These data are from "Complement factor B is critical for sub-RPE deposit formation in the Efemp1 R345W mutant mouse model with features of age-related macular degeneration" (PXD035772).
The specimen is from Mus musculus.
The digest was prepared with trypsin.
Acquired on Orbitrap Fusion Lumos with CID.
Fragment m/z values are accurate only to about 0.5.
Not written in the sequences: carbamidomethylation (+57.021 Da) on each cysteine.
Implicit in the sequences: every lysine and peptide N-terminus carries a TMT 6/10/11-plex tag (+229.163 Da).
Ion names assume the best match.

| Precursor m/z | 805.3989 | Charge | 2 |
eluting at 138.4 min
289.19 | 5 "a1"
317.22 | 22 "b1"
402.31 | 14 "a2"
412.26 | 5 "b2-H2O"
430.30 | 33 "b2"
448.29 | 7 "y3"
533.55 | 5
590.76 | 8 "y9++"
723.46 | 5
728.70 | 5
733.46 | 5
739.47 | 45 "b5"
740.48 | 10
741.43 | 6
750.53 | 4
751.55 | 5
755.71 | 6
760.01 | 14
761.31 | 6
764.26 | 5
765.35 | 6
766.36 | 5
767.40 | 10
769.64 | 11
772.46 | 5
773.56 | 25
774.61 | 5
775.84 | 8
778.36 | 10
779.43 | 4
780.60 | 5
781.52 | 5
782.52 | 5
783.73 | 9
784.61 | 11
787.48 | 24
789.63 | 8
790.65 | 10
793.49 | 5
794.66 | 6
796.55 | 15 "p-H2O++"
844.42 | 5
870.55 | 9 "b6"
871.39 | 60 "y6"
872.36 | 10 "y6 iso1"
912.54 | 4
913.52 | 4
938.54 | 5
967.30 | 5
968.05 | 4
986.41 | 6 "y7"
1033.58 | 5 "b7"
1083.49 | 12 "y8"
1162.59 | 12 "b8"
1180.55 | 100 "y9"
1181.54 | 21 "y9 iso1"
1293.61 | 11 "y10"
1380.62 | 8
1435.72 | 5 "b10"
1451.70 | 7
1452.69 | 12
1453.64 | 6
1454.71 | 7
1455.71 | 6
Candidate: SLPPDMYECLR (99%)
Modified residues: only the fixed ones | Formula: C67[13C]4H113N16[15N]O21S2 | Source protein: Lumican (Lum, P51885) | Location: 320-330 | Organism: Mus musculus | Measured neutral mass: 1608.783 Da | Order taken from the database: C9-L10